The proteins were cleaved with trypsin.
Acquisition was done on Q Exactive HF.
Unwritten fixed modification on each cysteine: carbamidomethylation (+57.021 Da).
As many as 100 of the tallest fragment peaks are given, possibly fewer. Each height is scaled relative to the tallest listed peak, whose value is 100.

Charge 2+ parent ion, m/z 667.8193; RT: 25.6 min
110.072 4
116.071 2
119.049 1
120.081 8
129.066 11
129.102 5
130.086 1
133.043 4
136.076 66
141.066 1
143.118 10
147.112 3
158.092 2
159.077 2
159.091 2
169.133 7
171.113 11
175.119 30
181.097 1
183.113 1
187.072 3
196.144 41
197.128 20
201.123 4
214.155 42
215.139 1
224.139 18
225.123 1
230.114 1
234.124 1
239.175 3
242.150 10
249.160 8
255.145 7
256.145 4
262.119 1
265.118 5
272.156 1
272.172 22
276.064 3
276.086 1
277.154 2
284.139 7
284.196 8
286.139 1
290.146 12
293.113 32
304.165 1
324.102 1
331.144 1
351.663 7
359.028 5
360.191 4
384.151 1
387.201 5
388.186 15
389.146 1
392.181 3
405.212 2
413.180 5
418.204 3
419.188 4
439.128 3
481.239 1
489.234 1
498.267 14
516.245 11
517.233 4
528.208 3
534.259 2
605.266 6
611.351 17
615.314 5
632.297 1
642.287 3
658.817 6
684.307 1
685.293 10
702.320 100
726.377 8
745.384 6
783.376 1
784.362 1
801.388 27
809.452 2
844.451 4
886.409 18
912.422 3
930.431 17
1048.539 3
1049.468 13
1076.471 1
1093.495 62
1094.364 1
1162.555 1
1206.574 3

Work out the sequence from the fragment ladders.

Precursor (2+) at m/z 667.8193: neutral mass 1333.624 Da.

y series read C-terminus first; origin at water plus a proton (19.018):
y1 175.119: +156.101 = R
y2 290.146: +115.027 = D
y3 419.188: +129.042 = E
y4 605.266: +186.078 = W
y5 702.320: +97.054 = P
y6 801.388: +99.068 = V
y7 930.431: +129.043 = E
y8 1093.495: +163.064 = Y
y9 1206.574: +113.079 = L/I
From the last y ion to the whole peptide (MH+): 128.06 = Q

Start at 1.007 (a proton) and follow the b series from the N-terminus:
b2 242.150: +241.143 = a gap, perhaps L/I + Q
b3 405.212: +163.062 = Y
b4 534.259: +129.047 = E

The peptide in the match is QIYEVPWEDR, at 1333.630 Da by calculation. Note that the steps do not separate L from I.

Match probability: 99%
Peak assignments:
* 136.076 = Y immonium
* 158.092 = y(1)-NH3
* 159.091 = W immonium
* 169.133 = internal VP-CO
* 175.119 = y(1)
* 197.128 = internal VP
* 214.155 = a(2)
* 224.139 = b(2)-H2O
* 225.123 = b(2)-NH3
* 242.150 = b(2)
* 249.160 = internal IY-CO
* 256.145 = internal PW-CO
* 265.118 = internal YE-CO
* 277.154 = internal IY
* 284.139 = internal PW
* 290.146 = y(2)
* 293.113 = internal YE
* 351.663 = y(5)(2+)
* 387.201 = b(3)-H2O
* 388.186 = b(3)-NH3
* 392.181 = internal YEV
* 405.212 = b(3)
* 413.180 = internal PWE
* 419.188 = y(3)
* 489.234 = internal YEVP
* 516.245 = b(4)-H2O
* 517.233 = b(4)-NH3
* 528.208 = internal PWED
* 534.259 = b(4)
* 605.266 = y(4)
* 615.314 = b(5)-H2O
* 658.817 = p-H2O(2+)
* 684.307 = y(5)-H2O
* 685.293 = y(5)-NH3
* 702.320 = y(5)
* 783.376 = y(6)-H2O
* 784.362 = y(6)-NH3
* 801.388 = y(6)
* 912.422 = y(7)-H2O
* 930.431 = y(7)
* 1076.471 = y(8)-NH3
* 1093.495 = y(8)
* 1206.574 = y(9)